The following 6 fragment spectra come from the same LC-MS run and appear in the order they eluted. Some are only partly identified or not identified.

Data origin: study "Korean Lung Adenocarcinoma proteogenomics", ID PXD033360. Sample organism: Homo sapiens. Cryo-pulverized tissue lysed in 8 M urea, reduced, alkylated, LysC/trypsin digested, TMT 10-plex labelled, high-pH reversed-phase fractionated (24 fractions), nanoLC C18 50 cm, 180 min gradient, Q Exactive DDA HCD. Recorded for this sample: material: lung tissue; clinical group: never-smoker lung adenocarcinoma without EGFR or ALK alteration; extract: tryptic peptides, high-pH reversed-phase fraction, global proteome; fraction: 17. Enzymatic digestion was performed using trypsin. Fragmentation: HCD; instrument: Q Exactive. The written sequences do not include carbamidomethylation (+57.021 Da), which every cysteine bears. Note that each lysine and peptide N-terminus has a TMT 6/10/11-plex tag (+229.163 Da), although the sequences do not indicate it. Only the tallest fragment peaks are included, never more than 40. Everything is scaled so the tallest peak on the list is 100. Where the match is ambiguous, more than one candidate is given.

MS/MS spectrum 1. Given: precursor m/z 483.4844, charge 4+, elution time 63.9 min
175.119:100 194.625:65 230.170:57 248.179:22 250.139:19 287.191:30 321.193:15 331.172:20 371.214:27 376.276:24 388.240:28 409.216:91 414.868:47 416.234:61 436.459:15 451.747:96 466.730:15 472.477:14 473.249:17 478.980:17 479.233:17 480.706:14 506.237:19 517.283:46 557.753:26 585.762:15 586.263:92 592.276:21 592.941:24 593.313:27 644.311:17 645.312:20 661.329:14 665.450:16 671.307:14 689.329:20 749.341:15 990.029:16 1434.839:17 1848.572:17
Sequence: GETGDD(-18.01)GRDGVGSEGRR, probability 65%; GETGD(-18.01)DGRDGVGSEGRR, probability 10%; GET(-18.01)GDDGRDGVGSEGRR, probability 5%; other, probability 20%
The doubt is over which residue is modified.
Identified fragments for the first candidate:
175.12,y1
586.26,b10^2+
409.22,y8^2+
194.63,y3^2+
416.23,b2
230.17,tag ion
414.87,y12^3+
517.28,b3
287.19,b1
388.24,y3
371.21,y3-NH3
557.75,b9^2+
331.17,y6^2+
689.33,b5
250.14,y4-H2O^2+
644.31,y6-NH3
478.98,precursor-H2O^4+
479.23,precursor-H2O^4+ isotope
749.34,y15-H2O^2+
466.73,y9^2+

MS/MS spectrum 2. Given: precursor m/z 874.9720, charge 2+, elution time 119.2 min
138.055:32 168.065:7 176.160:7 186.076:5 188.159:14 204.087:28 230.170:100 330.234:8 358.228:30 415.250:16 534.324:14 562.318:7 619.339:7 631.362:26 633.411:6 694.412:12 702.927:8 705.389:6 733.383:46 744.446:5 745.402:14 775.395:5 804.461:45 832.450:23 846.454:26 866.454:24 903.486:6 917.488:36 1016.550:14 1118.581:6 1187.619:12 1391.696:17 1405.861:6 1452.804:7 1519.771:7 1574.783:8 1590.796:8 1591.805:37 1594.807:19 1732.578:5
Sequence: QGFGNVATNTD(-18.01)GK, probability 80%; QGFGNVATNT(-18.01)DGK, probability 10%
The doubt is over which residue is modified.
Identified fragments for the first candidate:
230.17,tag ion
733.38,b5
917.49,y7
358.23,b1
846.45,y6
631.36,y4
866.45,precursor-NH3^2+
832.45,b6
1391.70,y12
415.25,b2
1016.55,y8
745.40,y5
534.32,a3
1187.62,y10
330.23,a1
562.32,b3
619.34,b4
903.49,b7
705.39,a5
1118.58,b9

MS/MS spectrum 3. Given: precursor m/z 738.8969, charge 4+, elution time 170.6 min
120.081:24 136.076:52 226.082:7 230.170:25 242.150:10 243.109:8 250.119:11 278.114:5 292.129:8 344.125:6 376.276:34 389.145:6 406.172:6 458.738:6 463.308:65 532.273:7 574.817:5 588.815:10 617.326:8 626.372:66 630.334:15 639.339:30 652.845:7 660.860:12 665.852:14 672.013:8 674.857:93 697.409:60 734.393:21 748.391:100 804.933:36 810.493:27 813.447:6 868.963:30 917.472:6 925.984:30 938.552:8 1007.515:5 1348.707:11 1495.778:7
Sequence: NTGREEFLTAFLQNYQLAYSK selected as M+1, probability 99%
Identified fragments:
748.39,b11^2+
674.86,b10^2+
626.37,y3
463.31,y2
697.41,y4
136.08,imm Y
804.93,b12^2+
376.28,y1
639.34,b9^2+
868.96,b13^2+
925.98,b14^2+
810.49,y5
230.17,tag ion
120.08,imm F
734.39,precursor-NH3^4+
630.33,b9-H2O^2+
665.85,b10-H2O^2+
250.12,internal NY-CO
1348.71,b10
588.82,b8^2+
242.15,internal LQ
243.11,internal QN
292.13,internal YQ
938.55,y6
652.85,y20^4+
1495.78,b11
532.27,b7^2+
406.17,internal QNY
917.47,b14-NH3^2+
458.74,b6^2+
278.11,internal NY
1007.52,b15^2+

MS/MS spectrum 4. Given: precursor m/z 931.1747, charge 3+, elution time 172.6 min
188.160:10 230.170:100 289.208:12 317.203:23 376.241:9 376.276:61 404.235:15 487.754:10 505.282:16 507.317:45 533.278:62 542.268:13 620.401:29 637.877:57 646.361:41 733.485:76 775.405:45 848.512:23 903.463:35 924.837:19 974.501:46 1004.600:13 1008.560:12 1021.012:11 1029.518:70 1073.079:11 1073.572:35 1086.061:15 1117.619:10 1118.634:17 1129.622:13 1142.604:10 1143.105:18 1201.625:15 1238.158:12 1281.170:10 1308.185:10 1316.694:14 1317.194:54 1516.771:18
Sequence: SSEIEQAVQSLDRNGVDLLMK selected as M+1, probability 99%
Identified fragments:
230.17,tag ion
733.49,y4
1029.52,b17^2+
533.28,b3
376.28,y1
637.88,y9^2+
974.50,b7
775.41,b5
507.32,y2
646.36,b4
1073.57,b8
903.46,b6
620.40,y3
848.51,y5
317.20,b1
924.84,precursor-H2O^3+
1143.11,b19^2+ isotope
1516.77,b12
505.28,a3
1086.06,b18^2+
1201.63,b9
404.24,b2
1129.62,y18^2+
1004.60,y7
1008.56,y16^2+
289.21,a1
1021.01,b17-NH3^2+
1073.08,y17^2+
1142.60,b19^2+
376.24,a2

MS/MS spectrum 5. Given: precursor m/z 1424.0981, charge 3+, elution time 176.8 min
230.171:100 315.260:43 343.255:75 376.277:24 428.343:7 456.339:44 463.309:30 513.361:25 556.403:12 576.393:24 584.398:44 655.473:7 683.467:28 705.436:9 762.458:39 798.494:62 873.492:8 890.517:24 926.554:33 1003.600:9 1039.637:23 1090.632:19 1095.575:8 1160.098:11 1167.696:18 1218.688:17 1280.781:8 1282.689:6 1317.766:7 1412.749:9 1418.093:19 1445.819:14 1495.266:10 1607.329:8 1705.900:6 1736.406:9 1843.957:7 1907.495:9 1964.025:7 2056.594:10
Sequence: IIGAVDQIQLTQAQLEERQAEMEGAVQSIQGELSK selected as M+1, probability 99%
Identified fragments:
230.17,tag ion
343.26,b1
798.49,b6
456.34,b2
584.40,b4
315.26,a1
762.46,y5
926.55,b7
463.31,y2
683.47,b5
513.36,b3
576.39,y3
890.52,y6
376.28,y1
1039.64,b8
1090.63,y8
1418.09,precursor-NH3^3+
1167.70,b9
1218.69,y9
1445.82,y12
556.40,a4
1160.10,y19^2+
1495.27,y25^2+
1736.41,y29^2+
1003.60,y7
1412.75,b23^2+
705.44,y4
1907.50,y33^2+
1607.33,y27-NH3^2+
873.49,y6-NH3
1280.78,b10
1095.58,y18^2+
1964.03,y34^2+
428.34,a2
1317.77,y10
655.47,a5
1282.69,b21^2+
1705.90,y14

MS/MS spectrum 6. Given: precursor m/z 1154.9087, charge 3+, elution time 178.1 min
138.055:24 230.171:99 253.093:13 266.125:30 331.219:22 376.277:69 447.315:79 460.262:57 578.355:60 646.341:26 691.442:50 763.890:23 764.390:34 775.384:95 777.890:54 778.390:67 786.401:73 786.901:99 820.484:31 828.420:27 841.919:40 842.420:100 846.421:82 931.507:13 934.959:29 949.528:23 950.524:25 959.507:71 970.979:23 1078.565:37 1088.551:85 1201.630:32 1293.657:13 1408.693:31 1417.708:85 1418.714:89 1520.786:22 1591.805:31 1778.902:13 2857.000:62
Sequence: TEWEALELTDHQWALDDVEEELMAK selected as M+3, probability 99%
Identified fragments:
842.42,b12^2+ isotope
230.17,tag ion
775.38,b4
1418.71,b10 isotope
1417.71,b10
1088.55,b7
846.42,b5
447.32,y2
959.51,b6
376.28,y1
778.39,b11^2+ isotope
578.36,y3
460.26,b2
777.89,b11^2+
691.44,y4
841.92,b12^2+
1078.57,y7
1201.63,b8
820.48,y5
1591.81,y12
266.13,internal HQ
934.96,b13^2+
646.34,b3
950.52,y6 isotope
949.53,y6
1520.79,y11
331.22,b1
931.51,y6-H2O
253.09,internal DH